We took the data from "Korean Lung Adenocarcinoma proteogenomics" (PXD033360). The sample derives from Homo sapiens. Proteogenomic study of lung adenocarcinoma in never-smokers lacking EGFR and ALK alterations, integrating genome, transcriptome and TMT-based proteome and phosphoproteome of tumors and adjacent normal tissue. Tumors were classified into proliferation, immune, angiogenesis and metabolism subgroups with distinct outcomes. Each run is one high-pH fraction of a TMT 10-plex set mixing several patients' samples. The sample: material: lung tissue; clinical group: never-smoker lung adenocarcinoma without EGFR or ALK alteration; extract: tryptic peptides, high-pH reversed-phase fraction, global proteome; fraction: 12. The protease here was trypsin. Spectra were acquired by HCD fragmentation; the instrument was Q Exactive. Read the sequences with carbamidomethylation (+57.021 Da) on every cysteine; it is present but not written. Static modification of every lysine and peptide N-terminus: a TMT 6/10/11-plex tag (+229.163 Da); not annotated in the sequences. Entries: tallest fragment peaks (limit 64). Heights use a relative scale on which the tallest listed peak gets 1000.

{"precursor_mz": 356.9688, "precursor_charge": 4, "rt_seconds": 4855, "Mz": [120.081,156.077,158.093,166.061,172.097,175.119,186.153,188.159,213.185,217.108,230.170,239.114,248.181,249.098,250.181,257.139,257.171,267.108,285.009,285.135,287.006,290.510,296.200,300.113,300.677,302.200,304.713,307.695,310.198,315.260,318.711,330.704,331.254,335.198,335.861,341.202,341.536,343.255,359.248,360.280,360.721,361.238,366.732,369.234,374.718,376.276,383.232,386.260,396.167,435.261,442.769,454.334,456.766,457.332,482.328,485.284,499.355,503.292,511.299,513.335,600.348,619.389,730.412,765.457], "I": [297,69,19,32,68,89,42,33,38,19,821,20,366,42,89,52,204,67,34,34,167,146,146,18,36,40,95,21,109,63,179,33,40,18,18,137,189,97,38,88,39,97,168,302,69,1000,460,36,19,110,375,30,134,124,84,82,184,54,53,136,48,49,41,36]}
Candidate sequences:
  LRHEFHK (confidence 99%)
Modifications: only the fixed ones
Theoretical neutral mass: 1423.8454 Da
Matched intensity: 55%
Protein: Interferon-induced GTP-binding protein Mx1 (MX1, P20591)
Location: 407-413
Species: Homo sapiens
Fragment matches: y(1) at 376.28 | tag ion at 230.17 | b(4)++ at 383.23 | imm F at 120.08 | y(2)++ at 257.17 | b(2) at 499.36 | b(3)++ at 318.71 | y(2) at 513.34 | b(5)++ at 456.77 | b(3)-NH3++ at 310.20 | b(1) at 343.26 | b(2)++ at 250.18 | b(2)-NH3 at 482.33 | b(4)-NH3++ at 374.72 | HE internal at 267.11 | a(1) at 315.26 | FH-CO internal at 257.14 | b(3)-NH3 at 619.39 | HE-H2O internal at 249.10 | y(1)-NH3 at 359.25 | b(4) at 765.46 | FH internal at 285.14 | y(3)++ at 330.70 | HE-CO internal at 239.11